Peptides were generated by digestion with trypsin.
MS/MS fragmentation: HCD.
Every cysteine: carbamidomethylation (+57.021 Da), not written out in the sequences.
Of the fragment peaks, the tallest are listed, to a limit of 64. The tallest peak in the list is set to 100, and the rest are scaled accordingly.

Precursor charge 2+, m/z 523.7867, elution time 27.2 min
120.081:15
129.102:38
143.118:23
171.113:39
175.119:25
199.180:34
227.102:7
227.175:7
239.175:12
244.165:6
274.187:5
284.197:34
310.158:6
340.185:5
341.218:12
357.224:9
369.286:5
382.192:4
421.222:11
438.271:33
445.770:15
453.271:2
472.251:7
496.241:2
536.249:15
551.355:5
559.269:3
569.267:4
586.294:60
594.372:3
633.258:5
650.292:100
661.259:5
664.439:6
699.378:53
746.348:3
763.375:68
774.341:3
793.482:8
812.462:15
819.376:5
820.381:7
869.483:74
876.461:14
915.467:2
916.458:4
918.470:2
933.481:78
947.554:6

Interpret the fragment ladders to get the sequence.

With m/z 523.7867 and charge 2+, the precursor has a neutral mass of 1045.559 Da.

y-ion ladder, read starting at the C-terminus, from H2O plus a proton (19.018):
y1 175.119: +156.101 = R
y2 274.187: +99.068 = V
y3 421.222: +147.035 = M(+15.99)
y4 536.249: +115.027 = D
y5 650.292: +114.043 = N
y6 763.375: +113.083 = L/I
y7 876.461: +113.086 = L/I
y8 933.481: +57.020 = G
Final y -> MH+: 113.09 = L/I

Reading from the N-terminal end, the b series starts at a proton (1.007):
b2 171.113: +170.106 = perhaps A + V, or G + L/I (order unknown)
b3 284.197: +113.084 = L/I

IGLINDM[+15.9949]VR, calculated mass 1045.559 Da, is the peptide that was matched. Caveat: nothing in these steps tells L from I.

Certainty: confident
Peak annotations: 143.12: a2; 171.11: b2; 175.12: y1; 199.18: internal LI-CO; 227.18: internal LI; 274.19: y2; 284.20: b3; 341.22: internal LIN; 357.22: y3-CH4SO; 382.19: y6++; 421.22: y3; 472.25: y4-CH4SO; 536.25: y4; 586.29: y5-CH4SO; 650.29: y5; 699.38: y6-CH4SO; 746.35: y6-NH3; 763.38: y6; 812.46: y7-CH4SO; 869.48: y8-CH4SO; 876.46: y7; 915.47: y8-H2O; 916.46: y8-NH3; 933.48: y8